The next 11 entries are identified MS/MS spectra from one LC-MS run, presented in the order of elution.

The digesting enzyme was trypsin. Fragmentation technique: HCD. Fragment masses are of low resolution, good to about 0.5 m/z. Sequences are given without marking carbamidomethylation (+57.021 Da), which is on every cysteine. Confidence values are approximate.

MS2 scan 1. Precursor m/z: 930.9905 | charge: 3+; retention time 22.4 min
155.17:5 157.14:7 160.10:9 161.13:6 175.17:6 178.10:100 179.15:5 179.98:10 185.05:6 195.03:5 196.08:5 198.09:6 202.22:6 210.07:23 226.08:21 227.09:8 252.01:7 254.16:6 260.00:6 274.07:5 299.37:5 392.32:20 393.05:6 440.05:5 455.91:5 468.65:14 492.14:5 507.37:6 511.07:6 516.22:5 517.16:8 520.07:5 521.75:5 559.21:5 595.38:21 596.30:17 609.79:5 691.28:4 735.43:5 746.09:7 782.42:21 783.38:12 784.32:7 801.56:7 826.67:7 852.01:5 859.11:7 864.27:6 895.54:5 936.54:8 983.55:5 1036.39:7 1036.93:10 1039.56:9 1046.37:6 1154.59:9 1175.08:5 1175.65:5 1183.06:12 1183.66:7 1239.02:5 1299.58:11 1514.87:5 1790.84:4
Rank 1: SNPQCDGNEDCTDGSDEKDCDCGR (0.99)
Calculated mass: 2789.9494 Da | Residues whose order the peaks leave open: S1-N2, C5-E9, D10-C11, T12-S15, D19-C20, C22-G23
Marked peaks: 175.17 = y1, 202.22 = b2, 299.37 = b3, 392.32 = y3, 455.91 = y7(2+), 507.37 = y4, 782.42 = y6, 783.38 = y6 13C, 864.27 = y22(3+), 895.54 = y15(2+), 1039.56 = y8, 1154.59 = y9, 1183.06 = y20(2+), 1514.87 = y13

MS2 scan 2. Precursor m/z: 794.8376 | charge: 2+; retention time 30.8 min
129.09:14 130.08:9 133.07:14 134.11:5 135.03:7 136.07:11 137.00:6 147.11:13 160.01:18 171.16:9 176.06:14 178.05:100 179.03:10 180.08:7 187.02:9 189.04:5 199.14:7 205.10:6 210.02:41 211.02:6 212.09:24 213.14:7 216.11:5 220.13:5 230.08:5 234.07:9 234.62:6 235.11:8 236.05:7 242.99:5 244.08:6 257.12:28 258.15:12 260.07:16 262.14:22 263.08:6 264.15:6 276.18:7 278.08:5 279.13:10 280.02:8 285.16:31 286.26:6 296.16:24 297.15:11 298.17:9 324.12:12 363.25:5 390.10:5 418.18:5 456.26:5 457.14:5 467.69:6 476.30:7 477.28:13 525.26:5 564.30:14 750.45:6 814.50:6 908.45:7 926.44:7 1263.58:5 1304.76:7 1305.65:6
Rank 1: HFGCSSYSVSSNEK (0.99)
Calculated mass: 1587.6624 Da | Residues whose order the peaks leave open: H1-F2, G3-Y7
Marked peaks: 129.09 = y1-H2O, 136.07 = Imm-Y, 147.11 = y1, 257.12 = a2, 276.18 = y2, 285.16 = b2, 324.12 = b3-H2O, 390.10 = y3, 477.28 = y4, 564.30 = y5, 750.45 = y7, 908.45 = b8-H2O, 926.44 = b8, 1304.76 = y12, 1305.65 = y12 13C

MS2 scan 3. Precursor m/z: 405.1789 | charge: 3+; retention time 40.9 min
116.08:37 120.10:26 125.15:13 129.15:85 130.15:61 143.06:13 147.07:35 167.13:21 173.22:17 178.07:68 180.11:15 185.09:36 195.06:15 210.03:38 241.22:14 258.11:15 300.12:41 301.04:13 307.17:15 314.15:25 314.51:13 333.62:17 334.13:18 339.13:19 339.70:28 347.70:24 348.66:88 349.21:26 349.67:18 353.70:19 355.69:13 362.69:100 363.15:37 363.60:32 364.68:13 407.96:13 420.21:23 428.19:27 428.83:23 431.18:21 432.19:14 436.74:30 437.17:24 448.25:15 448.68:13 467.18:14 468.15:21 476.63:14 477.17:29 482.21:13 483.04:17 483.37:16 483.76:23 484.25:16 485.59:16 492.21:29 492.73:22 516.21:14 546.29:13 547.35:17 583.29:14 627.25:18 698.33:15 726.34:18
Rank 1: QEGNSDYCLK (0.90)
Calculated mass: 1212.5081 Da | Residues whose order the peaks leave open: Q1-E2, G3-S5, C8-L9
Marked peaks: 129.15 = y1-H2O, 147.07 = y1, 258.11 = b2, 420.21 = y3, 516.21 = b5, 583.29 = y4, 698.33 = y5

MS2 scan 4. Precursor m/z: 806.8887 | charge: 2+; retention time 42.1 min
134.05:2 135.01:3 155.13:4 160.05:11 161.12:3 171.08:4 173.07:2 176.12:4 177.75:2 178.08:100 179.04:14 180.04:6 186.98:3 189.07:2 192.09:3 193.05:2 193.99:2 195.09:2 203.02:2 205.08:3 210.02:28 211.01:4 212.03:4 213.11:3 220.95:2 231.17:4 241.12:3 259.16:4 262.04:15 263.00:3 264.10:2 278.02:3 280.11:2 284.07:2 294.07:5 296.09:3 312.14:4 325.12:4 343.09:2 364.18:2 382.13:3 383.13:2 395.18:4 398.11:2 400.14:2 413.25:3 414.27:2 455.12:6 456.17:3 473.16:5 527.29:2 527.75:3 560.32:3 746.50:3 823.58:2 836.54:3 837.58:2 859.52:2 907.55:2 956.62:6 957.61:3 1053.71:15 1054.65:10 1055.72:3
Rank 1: EEATEPPLGEGGVEAK (0.90)
Calculated mass: 1611.7628 Da | Residues whose order the peaks leave open: A3-E5, P7-L8, G9-K16
Marked peaks: 231.17 = a2, 241.12 = b2-H2O, 259.16 = b2, 312.14 = b3-H2O, 413.25 = b4-H2O, 746.50 = y8, 956.62 = y10, 957.61 = y10 13C, 1053.71 = y11, 1054.65 = y11 13C

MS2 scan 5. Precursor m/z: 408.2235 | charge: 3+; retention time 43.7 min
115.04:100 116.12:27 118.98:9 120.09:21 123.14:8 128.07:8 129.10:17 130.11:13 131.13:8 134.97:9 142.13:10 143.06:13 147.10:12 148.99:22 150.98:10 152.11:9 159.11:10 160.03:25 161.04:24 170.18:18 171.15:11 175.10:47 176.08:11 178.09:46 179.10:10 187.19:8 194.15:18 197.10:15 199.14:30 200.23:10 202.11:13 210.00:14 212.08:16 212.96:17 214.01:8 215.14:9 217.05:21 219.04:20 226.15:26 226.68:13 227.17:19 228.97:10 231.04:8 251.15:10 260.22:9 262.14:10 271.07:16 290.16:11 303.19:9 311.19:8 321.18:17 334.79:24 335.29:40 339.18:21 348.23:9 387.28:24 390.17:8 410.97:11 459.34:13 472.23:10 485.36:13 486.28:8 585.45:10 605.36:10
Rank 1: NSHLLGLTPDR (0.95)
Calculated mass: 1221.6466 Da | Residues whose order the peaks leave open: N1-S2, L4-T8
Marked peaks: 175.10 = y1, 202.11 = b2, 290.16 = y2, 311.19 = a3, 339.18 = b3, 387.28 = y3

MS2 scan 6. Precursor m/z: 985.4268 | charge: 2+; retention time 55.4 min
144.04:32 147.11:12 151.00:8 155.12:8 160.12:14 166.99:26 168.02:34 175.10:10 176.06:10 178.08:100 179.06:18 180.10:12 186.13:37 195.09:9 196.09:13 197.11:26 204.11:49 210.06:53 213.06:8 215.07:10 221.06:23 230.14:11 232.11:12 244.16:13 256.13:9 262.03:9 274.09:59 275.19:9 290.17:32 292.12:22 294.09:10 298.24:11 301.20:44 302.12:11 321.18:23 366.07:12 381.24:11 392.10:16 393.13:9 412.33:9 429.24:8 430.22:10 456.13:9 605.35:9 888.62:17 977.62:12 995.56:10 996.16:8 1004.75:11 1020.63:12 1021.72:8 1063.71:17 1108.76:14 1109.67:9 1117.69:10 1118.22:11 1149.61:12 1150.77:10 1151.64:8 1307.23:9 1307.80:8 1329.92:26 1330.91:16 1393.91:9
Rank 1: CCAADDKEGCFLLEGPK (0.90)
Calculated mass: 1968.8380 Da | Residues whose order the peaks leave open: A4-K7, G9-L13
Marked peaks: 147.11 = y1, 244.16 = y2, 301.20 = y3, 321.18 = b2, 392.10 = b3, 430.22 = y4, 1020.63 = y9, 1021.72 = y9 13C, 1149.61 = y10, 1150.77 = y10 13C

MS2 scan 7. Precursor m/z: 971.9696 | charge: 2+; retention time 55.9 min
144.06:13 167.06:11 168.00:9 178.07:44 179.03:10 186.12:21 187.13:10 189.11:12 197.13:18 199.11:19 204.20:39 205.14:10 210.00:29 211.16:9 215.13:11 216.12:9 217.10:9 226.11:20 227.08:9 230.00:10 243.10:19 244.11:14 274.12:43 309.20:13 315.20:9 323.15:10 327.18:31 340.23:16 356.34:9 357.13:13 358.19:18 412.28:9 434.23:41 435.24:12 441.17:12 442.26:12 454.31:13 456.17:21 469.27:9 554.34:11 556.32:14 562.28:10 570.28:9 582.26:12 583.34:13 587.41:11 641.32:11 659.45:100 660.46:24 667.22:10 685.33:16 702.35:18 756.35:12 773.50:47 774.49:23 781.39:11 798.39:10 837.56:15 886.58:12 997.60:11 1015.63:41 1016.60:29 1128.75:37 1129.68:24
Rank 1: DTQNNELIEINPQTEGK (0.99)
Calculated mass: 1941.9280 Da | Residues whose order the peaks leave open: D1-E6, T14-E15, G16-K17
Marked peaks: 189.11 = a2, 199.11 = b2-H2O, 204.20 = y2, 327.18 = b3-H2O, 434.23 = y4, 435.24 = y4 13C, 556.32 = b5-NH3, 562.28 = y5, 659.45 = y6, 660.46 = y6 13C, 685.33 = b6-NH3, 702.35 = b6, 773.50 = y7, 774.49 = y7 13C, 798.39 = b7-NH3, 886.58 = y8, 997.60 = y9-H2O, 1015.63 = y9, 1016.60 = y9 13C, 1128.75 = y10, 1129.68 = y10 13C

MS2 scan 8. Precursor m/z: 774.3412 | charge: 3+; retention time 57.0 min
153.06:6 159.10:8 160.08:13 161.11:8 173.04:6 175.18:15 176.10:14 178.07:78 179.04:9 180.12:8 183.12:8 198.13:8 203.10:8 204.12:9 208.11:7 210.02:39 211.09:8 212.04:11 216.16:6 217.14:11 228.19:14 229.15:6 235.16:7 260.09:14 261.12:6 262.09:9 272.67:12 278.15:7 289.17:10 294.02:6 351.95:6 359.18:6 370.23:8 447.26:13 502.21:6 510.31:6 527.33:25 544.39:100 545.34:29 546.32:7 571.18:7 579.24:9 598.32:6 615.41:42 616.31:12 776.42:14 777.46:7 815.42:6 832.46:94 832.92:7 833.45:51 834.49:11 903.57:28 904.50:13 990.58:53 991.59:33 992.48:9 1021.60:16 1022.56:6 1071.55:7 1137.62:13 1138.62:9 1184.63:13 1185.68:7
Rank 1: INNCKFDEYFSAGCAPGSQR (0.99)
Calculated mass: 2320.0001 Da | Residues whose order the peaks leave open: I1-N2, N3-C4, K5-E8, F10-S11, G13-C14, G17-Q19
Marked peaks: 175.18 = y1, 228.19 = b2, 447.26 = y4, 502.21 = b4, 527.33 = y5-NH3, 544.39 = y5, 545.34 = y5 13C, 598.32 = y6-NH3, 615.41 = y6, 616.31 = y6 13C, 815.42 = y8-NH3, 832.46 = y8, 903.57 = y9, 904.50 = y9 13C, 990.58 = y10 or y17(2+), 1021.60 = b8, 1022.56 = b8 13C, 1137.62 = y11, 1138.62 = y11 13C, 1184.63 = b9, 1185.68 = b9 13C

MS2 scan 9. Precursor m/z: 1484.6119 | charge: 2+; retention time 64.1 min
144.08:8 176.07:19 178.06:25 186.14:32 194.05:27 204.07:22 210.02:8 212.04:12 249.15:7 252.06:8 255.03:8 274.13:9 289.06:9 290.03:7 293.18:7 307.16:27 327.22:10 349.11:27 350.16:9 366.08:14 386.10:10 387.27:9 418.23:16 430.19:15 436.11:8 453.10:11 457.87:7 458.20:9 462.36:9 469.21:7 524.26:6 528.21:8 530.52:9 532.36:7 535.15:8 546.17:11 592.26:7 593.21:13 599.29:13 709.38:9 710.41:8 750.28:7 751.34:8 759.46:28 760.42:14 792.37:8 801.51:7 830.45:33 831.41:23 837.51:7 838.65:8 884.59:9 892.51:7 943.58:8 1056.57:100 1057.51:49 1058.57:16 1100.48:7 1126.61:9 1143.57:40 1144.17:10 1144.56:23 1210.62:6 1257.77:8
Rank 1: GQYLSM[Oxidation]DTEVEEENALSPEACYECK (0.90)
Calculated mass: 2967.2096 Da | Residues whose order the peaks leave open: G1-Q2, M6-L16, P18-E19, C24-K25
Marked peaks: 186.14 = b2, 289.06 = y2-H2O, 307.16 = y2, 349.11 = b3, 418.23 = y3-H2O, 436.11 = y3, 462.36 = b4, 532.36 = b5-NH3, 599.29 = y4, 759.46 = y5, 760.42 = y5 13C, 830.45 = y6, 884.59 = a8, 1056.57 = y8, 1057.51 = y8 13C, 1143.57 = y9, 1210.62 = y20(2+)

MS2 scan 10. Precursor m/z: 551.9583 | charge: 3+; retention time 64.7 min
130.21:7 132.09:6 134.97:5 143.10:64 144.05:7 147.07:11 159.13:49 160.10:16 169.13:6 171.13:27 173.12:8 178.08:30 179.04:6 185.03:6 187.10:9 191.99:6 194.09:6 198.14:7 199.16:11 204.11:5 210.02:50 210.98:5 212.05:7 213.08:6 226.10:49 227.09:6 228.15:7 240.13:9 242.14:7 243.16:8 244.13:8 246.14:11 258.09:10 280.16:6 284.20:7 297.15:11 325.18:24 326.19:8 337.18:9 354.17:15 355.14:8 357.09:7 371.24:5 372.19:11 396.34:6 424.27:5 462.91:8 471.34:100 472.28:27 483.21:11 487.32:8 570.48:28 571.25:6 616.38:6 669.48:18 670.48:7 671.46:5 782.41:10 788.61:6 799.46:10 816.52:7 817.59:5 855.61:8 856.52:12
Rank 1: GIEQNEQWVVPQVK (0.99)
Calculated mass: 1652.8522 Da | Residues whose order the peaks leave open: G1-I2, E3-Q7, P11-Q12
Marked peaks: 143.10 = a2, 147.07 = y1, 159.13 = Imm-W, 171.13 = b2, 246.14 = y2, 471.34 = y4, 472.28 = y4 13C, 570.48 = y5, 669.48 = y6, 670.48 = y6 13C, 799.46 = b7, 855.61 = y7

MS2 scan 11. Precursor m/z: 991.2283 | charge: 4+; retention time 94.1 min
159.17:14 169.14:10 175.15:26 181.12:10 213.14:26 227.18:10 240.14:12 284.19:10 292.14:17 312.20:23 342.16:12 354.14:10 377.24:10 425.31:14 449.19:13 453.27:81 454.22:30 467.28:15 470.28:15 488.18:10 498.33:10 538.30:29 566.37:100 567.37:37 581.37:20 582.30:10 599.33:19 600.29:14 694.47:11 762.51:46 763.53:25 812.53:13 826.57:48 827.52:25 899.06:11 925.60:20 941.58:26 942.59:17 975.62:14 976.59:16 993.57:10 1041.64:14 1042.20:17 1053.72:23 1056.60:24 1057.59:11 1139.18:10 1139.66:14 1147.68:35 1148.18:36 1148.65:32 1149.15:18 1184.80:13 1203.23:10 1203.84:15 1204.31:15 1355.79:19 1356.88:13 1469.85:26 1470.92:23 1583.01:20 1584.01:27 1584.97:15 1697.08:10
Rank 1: VSEHIPVYQQEDDQPDVWTLLNGNKDDFLIYDR (0.99)
Calculated mass: 3960.8806 Da | Residues whose order the peaks leave open: V1-V7, Q10-Q14, P15-D16, V17-W18, T19-L20, G23-N24, F28-D32
Marked peaks: 159.17 = Imm-W, 169.14 = b2-H2O, 175.15 = y1, 227.18 = b4(2+) or y3(2+), 425.31 = a4, 453.27 = y3 or b4, 566.37 = y4 or b5, 762.51 = b7, 763.53 = b7 13C, 826.57 = y6, 827.52 = y6 13C, 899.06 = y15(2+), 925.60 = b8, 941.58 = y7, 942.59 = y7 13C, 1041.64 = y17(2+), 1053.72 = b9, 1056.60 = y8, 1057.59 = y8 13C, 1147.68 = y19(2+), 1184.80 = y9, 1355.79 = y11, 1356.88 = y11 13C, 1469.85 = y12, 1470.92 = y12 13C, 1583.01 = y13